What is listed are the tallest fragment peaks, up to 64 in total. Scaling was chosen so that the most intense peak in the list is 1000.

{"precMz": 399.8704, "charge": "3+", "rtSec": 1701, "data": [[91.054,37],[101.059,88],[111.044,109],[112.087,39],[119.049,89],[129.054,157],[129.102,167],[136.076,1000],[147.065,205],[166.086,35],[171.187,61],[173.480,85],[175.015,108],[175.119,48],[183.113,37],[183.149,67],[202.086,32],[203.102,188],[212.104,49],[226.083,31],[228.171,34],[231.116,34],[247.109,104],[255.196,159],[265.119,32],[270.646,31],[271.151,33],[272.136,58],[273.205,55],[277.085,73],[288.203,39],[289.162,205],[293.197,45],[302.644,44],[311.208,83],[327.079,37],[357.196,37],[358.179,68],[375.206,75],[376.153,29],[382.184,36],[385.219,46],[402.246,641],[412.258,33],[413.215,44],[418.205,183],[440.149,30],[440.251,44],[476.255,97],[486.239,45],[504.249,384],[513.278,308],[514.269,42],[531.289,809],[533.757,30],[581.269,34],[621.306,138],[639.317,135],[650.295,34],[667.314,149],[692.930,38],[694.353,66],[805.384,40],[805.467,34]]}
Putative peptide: KVM(ox)EYENRI 0.99
Monoisotopic mass: 1196.5860 Da; Error: +2.8 ppm; Share of listed intensity explained: 60%; Cleavages seen: 7 of 8; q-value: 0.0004; Protein's organism: Homo sapiens; Stretches of unproven order: K1-V2
Peak identities: 288.20 y2, 402.25 y3, 531.29 y4, 694.35 y5, 228.17 b2, 375.21 b3, 504.25 b4, 667.31 b5, 533.76 b8^2, 385.22 y3-17, 513.28 y4-18, 805.38 y6-18, 311.21 b3-64, 357.20 b3-18, 358.18 b3-17, 440.25 b4-64, 486.24 b4-18, 476.26 a4, 639.32 a5, 247.11 internal-VM(ox), 271.15 internal-NR, 277.09 internal-M(ox)E, 376.15 internal-VM(ox)E, 440.15 internal-M(ox)EY, 112.09 immonium R-17, 136.08 immonium Y

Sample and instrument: The biological material was derived from Homo sapiens. Protease digestion: not performed. Mass spectrometer used: Orbitrap Fusion.